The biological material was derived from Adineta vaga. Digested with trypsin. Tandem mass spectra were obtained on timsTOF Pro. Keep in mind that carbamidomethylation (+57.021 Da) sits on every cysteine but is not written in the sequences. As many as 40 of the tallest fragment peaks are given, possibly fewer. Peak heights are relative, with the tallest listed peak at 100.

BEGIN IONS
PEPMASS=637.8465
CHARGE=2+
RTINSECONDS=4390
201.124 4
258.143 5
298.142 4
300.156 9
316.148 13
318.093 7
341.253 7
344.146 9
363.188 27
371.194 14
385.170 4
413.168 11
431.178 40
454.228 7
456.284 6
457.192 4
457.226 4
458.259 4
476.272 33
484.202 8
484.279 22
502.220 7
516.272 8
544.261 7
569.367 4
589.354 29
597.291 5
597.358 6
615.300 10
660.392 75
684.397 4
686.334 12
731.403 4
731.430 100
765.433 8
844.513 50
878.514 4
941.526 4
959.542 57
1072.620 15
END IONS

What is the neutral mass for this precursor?
Mass (neutral) 1273.678 Da, computed as (m/z − 1.00728) × 2.

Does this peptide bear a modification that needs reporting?
No, none.

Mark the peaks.
y3 at 363.19; y4 at 476.27; y5 at 589.35; y6 at 660.39; y7 at 731.43; y8 at 844.51; y9 at 959.54; y10 at 1072.62; b3 at 316.15; b4 at 431.18; b5 at 544.26; b6 at 615.30; b7 at 686.33; y2-18 at 258.14; y4-18 at 458.26; y9-18 at 941.53; b3-18 at 298.14; b4-18 at 413.17; b6-18 at 597.29; int IS at 201.12; int DLA at 300.16; int DLD at 344.15; int DLAA at 371.19; int DLDL at 457.23

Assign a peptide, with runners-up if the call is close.
1) SDLDLAAIISEK | 0.99

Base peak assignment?
Identity of m/z 731.430: y7 - the last 7 residues (AAIISEK), charge 1+.

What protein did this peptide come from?
ADF-H domain-containing protein (XAT740_LOCUS2377, A0A813S0L5, Adineta ricciae), residues 137 to 148; the same sequence is also encoded elsewhere (other genes: 5).

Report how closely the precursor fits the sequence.
The calculated m/z comes out at 637.8456, for an error of +1.5 ppm.

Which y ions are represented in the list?
y3, y4, y5, y6, y7, y8, y9 and y10.